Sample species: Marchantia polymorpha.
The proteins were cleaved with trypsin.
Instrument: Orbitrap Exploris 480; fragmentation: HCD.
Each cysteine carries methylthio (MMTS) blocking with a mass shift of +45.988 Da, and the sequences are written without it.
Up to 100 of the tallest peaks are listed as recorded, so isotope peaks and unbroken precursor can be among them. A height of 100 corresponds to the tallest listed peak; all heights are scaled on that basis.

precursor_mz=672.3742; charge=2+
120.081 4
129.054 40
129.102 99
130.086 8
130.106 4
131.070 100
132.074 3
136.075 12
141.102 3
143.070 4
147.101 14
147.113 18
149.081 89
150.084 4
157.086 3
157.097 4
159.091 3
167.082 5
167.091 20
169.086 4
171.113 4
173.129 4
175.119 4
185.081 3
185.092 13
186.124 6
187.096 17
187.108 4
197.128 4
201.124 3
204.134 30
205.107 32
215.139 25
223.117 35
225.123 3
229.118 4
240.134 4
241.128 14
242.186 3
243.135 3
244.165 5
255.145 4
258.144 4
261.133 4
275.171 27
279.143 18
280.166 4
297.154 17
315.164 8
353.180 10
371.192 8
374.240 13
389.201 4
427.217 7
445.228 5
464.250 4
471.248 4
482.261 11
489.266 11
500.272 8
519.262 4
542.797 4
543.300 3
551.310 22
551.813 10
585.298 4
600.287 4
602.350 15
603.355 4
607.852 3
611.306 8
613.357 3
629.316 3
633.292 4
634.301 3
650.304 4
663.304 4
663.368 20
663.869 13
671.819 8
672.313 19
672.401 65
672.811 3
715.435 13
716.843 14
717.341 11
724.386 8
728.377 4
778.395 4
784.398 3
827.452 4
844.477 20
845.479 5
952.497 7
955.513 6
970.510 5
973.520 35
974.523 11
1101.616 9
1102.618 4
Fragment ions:
* 147.113 = y1
* 204.134 = y2
* 275.171 = y3
* 374.240 = y4
* 489.266 = y5
* 602.350 = y6
* 715.435 = y7
* 844.477 = y8
* 973.520 = y9
* 1101.616 = y10
* 551.310 = y10++
* 607.852 = y11++
* 243.135 = b2
* 500.272 = b4
* 629.316 = b5
* 970.510 = b8
* 129.102 = y1-H2O
* 130.086 = y1-NH3
* 186.124 = y2-H2O
* 187.108 = y2-NH3
* 258.144 = y3-NH3
* 827.452 = y8-NH3
* 955.513 = y9-H2O
* 542.797 = y10-NH3++
* 225.123 = b2-H2O
* 482.261 = b4-H2O
* 611.306 = b5-H2O
* 724.386 = b6-H2O
* 952.497 = b8-H2O
* 215.139 = a2
* 663.368 = prec-H2O++
* 471.248 = int EILD
* 130.106 = y1-H2O M+1
* 543.300 = y10-NH3++ M+1
* 551.813 = y10++ M+1
* 603.355 = y6 M+1
* 663.869 = prec-H2O++ M+1
* 845.479 = y8 M+1
* 974.523 = y9 M+1
* 1102.618 = y10 M+1
Peptide matches:
1. ELKEEILDVAGK | very high
Monoisotopic mass: 1342.7344 Da; Mass error: -0.4 ppm; Matched intensity: 42%; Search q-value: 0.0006; Taxon: Marchantia polymorpha; Precursor neutral mass: 1342.734 Da; Residues whose order the peaks leave open: none